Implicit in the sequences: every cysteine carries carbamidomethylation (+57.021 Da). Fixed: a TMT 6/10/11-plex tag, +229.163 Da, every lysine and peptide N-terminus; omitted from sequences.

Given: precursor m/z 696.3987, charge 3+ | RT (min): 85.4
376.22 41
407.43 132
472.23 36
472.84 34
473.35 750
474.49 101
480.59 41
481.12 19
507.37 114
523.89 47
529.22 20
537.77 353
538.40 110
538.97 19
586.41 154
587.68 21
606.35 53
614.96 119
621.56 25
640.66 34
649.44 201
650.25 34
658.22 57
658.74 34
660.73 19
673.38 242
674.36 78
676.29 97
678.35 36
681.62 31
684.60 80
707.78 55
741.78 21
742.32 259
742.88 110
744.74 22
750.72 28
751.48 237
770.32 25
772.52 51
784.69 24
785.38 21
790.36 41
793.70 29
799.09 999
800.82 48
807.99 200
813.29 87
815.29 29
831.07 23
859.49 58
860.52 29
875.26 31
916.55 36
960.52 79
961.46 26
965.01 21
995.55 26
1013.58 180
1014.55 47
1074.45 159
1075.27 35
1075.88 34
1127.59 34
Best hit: GEIFHFNPGSVSIPK, probability 99%
Modified residues: only the fixed ones; Error: +6.0 ppm; Matched intensity: 80%; Cleavages seen: 12 of 14; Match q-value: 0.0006
Peak annotations: 376.22 (y1); 407.43 (b5 2+); 473.35 (y2); 474.49 (y2 M+1); 507.37 (y8 2+); 529.22 (b3); 537.77 (b7 2+); 586.41 (y3); 614.96 (b9 2+); 649.44 (b10-H2O 2+); 673.38 (y4); 674.36 (y4 M+1); 676.29 (b4); 707.78 (b11 2+); 742.32 (b12-H2O 2+); 751.48 (b12 2+); 772.52 (y5); 799.09 (b13-H2O 2+); 807.99 (b13 2+); 813.29 (b5); 859.49 (y6); 860.52 (y6 M+1); 916.55 (y7); 960.52 (b6); 961.46 (b6 M+1); 995.55 (y8-H2O); 1013.58 (y8); 1014.55 (y8 M+1); 1074.45 (b7); 1075.27 (b7 M+1); 1127.59 (y9)

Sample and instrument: The biological material was derived from Escherichia coli. Sample details: strain: DH5-alpha; material: cell lysate digest; medium: LB broth. Digested with trypsin. For these measurements the instrument was Orbitrap Fusion and fragmentation was done by CID. Fragments were measured at unit resolution, so match them within 0.5 m/z.